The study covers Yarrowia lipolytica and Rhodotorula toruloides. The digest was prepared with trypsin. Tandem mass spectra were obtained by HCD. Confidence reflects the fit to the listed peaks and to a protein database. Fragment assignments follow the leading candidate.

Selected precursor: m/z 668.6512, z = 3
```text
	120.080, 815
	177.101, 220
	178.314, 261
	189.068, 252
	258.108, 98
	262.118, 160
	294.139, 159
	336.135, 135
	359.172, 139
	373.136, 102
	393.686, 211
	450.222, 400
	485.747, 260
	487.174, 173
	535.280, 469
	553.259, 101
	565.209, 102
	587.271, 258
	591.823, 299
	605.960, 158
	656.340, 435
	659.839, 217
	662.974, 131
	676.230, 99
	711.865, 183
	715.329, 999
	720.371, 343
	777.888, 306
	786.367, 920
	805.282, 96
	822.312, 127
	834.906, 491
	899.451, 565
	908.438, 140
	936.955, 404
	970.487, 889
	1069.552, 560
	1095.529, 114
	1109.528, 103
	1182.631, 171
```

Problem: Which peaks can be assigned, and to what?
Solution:
587.271,y5
294.139,y5^2+
715.329,y7 +GA
786.367,y8 +A
393.686,y8^2+
899.451,y9 +L
450.222,y9^2+
970.487,y10 +A
485.747,y10^2+
1069.552,y11 +V
535.280,y11^2+
1182.631,y12 +I
591.823,y12^2+
656.340,y13^2+ +E
720.371,y14^2+ +Q
777.888,y15^2+ +D
834.906,y16^2+ +N
908.438,y17^2+ +F
605.960,y17^3+
936.955,y18^2+ +G
189.068,b2 +MG
336.135,b3 +F
565.209,b5 +ND
822.312,b7 +QE
711.865,y14-17^2+
676.230,b6-17
805.282,b7-17
662.974,prec-17^3+
258.108,internal-QE
262.118,internal-FN
373.136,internal-DQE
487.174,internal-NDQE
120.080,Imm-F

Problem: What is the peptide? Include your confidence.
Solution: MGFNDQEIVALAGAHSMGR, almost certain